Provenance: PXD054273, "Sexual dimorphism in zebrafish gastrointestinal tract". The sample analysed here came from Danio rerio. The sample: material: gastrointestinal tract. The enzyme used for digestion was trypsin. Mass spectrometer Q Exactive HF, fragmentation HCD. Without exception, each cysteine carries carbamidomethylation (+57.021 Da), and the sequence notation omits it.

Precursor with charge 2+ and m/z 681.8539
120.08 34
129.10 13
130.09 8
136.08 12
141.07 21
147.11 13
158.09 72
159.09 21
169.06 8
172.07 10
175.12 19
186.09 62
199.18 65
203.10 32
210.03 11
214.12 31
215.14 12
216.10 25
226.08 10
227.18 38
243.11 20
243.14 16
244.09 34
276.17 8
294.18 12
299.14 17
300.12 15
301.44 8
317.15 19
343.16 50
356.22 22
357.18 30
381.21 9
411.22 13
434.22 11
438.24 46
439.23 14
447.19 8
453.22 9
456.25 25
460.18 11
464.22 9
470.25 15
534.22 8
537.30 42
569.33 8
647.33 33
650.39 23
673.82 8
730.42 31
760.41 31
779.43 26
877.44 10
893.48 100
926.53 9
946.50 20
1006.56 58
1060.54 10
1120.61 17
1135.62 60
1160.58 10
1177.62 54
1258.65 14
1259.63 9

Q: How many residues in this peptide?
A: The peptide is 13 residues long.

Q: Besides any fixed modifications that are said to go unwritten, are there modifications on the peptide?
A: Negative.

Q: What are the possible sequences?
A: NAGNLNEIVGSFK, 99%

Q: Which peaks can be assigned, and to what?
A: {"imm F": 120.08, "y1-H2O": 129.10, "y1-NH3": 130.09, "y1": 147.11, "a2": 158.09, "b2-NH3": 169.06, "int(GN)": 172.07, "b2": 186.09, "int(EI-CO)": 215.14, "int(NE-CO)": 216.10, "b3-NH3": 226.08, "b3": 243.11, "int(EI)": 243.14, "int(NE)": 244.09, "y2": 294.18, "y3": 381.21, "y4": 438.24, "b5-NH3": 453.22, "int(NEIV)": 456.25, "y5": 537.30, "y6": 650.39, "y7": 779.43, "y8": 893.48, "y9": 1006.56, "y10": 1120.61, "y11": 1177.62}

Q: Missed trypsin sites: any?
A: Zero.

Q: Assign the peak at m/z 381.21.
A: m/z 381.21 is y3: the last 3 residues (SFK), charge 1+.

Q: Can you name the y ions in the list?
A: y1, y2, y3, y4, y5, y6, y7, y8, y9, y10 and y11.

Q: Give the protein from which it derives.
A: Ferric-chelate reductase 1 (frrs1b, A0AC58IS14), residues 86 to 98.